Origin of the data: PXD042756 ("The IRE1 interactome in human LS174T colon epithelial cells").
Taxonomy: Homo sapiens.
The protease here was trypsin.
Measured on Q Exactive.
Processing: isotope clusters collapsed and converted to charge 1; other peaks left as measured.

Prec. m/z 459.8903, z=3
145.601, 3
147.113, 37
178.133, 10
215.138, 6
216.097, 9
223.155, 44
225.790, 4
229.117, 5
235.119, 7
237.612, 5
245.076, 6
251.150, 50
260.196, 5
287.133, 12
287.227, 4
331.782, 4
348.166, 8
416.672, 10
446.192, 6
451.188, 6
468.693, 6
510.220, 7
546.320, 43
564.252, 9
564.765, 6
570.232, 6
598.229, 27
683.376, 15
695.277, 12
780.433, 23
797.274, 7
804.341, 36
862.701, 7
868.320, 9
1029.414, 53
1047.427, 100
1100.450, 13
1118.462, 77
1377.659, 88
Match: HLDECPHSQALK
ID confidence: secure
PTMs: none
Mass error: -1.2 ppm
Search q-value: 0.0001
Protein: Anterior gradient protein 2 homolog (AGR2, O95994)
Taxon: Homo sapiens
Observed mass: 1376.649 Da
Termini: one end was not made by the enzyme
Explained peaks: y1 (147.113) | SQ internal (216.097) | a2 (223.155) | LD internal (229.117) | PH internal (235.119) | DE internal (245.076) | b2 (251.150) | y2 (260.196) | SQA internal (287.133) | b3-H2O (348.166) | b7²⁺ (416.672) | b8-H2O²⁺ (451.188) | y5 (546.320) | y10²⁺ (564.252) | a5 (570.232) | b5 (598.229) | y6 (683.376) | b6 (695.277) | y7 (780.433) | b9-H2O (1029.414) | b9 (1047.427) | b10-H2O (1100.450) | b10 (1118.462) | parent (1377.659)